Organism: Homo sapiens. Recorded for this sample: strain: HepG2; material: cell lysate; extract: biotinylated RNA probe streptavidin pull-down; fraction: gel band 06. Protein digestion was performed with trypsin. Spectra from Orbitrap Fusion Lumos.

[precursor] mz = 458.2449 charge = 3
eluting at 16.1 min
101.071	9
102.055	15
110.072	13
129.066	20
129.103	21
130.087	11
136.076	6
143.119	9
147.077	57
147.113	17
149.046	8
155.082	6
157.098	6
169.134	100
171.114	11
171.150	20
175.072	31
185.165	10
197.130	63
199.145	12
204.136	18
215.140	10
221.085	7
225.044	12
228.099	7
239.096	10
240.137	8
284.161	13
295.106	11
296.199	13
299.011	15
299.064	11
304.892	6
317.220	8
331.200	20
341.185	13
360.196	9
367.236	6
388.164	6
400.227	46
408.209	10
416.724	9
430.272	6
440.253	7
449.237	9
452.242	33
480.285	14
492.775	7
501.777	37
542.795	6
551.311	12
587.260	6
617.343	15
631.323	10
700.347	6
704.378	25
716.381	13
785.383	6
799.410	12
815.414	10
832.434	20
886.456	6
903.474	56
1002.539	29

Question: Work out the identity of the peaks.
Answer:
101.071: Q immonium
110.072: H immonium
129.103: y1-H2O
130.087: y1-NH3
136.076: Y immonium
143.119: int(VA-CO)
147.077: a2
147.113: y1
169.134: int(PV-CO)
171.114: int(VA)
171.150: int(VV-CO)
175.072: b2
197.130: int(PV)
199.145: int(VV)
204.136: y2
284.161: int(SPV)
296.199: int(PVV)
317.220: y3
367.236: int(PVVA)
388.164: int(SHY)
400.227: y11 3+
408.209: y7-NH3 2+
416.724: y7 2+
452.242: y8 2+
480.285: y4
492.775: y9-H2O 2+
501.777: y9 2+
542.795: y10-NH3 2+
551.311: y10 2+
617.343: y5
704.378: y6
815.414: y7-NH3
832.434: y7
886.456: y8-NH3
903.474: y8
1002.539: y9

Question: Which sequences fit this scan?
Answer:
1) SSPVVAQSHYLGK 99%